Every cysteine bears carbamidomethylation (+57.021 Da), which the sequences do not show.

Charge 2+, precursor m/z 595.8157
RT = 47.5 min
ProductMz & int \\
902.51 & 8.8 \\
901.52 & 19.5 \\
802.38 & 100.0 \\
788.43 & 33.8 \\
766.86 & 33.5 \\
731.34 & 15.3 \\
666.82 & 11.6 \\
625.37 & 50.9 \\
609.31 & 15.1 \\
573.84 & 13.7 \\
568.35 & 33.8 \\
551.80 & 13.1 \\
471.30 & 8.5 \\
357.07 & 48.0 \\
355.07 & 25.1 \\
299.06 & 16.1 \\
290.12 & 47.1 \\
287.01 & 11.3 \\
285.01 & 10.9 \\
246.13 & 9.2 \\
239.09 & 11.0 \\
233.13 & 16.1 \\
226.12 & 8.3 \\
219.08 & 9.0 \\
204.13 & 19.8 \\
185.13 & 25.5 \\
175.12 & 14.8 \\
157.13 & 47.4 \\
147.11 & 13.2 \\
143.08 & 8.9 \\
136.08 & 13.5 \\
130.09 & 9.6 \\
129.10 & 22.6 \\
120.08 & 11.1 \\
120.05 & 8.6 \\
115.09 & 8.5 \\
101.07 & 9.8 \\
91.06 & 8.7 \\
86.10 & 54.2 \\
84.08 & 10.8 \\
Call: AAM(+15.99)LYGPPGIGK
P(correct): 99%
Next best: -
Mods: oxidation on M3; Chemical formula: C54H87N13O15S; Calculated monoisotopic mass: 1189.6165 Da; Precursor mass error: +0.3 ppm; Bonds covered: 8 of 11; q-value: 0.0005; Order not fixed by the main ion series: P8-I10
Fragment ions: 147.11 (y1), 204.13 (y2), 471.30 (y5), 568.35 (y6), 625.37 (y7), 788.43 (y8), 901.52 (y9), 143.08 (b2), 290.12 (b3), 129.10 (y1-H2O), 130.09 (y1-NH3), 226.12 (b3-CH4SO), 115.09 (a2), 84.08 (immonium K-NH3), 86.10 (immonium L/I), 136.08 (immonium Y)

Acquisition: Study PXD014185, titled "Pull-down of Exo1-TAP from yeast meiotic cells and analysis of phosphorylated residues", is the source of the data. Source organism: Saccharomyces cerevisiae. Sample conditions: strain: VBD2070; material: meiotic cells; genotype: ndt80 deletion, Exo1-TAP, inducible CDC5; treatment: CDC5 induction; time: 8 h 15 min in meiosis (1 h 15 min after CDC5 induction); medium: sporulation medium; extract: Exo1-TAP pull-down, excised gel band. Digested with trypsin. The instrument in this experiment was Q Exactive HF-X; ions were fragmented by HCD.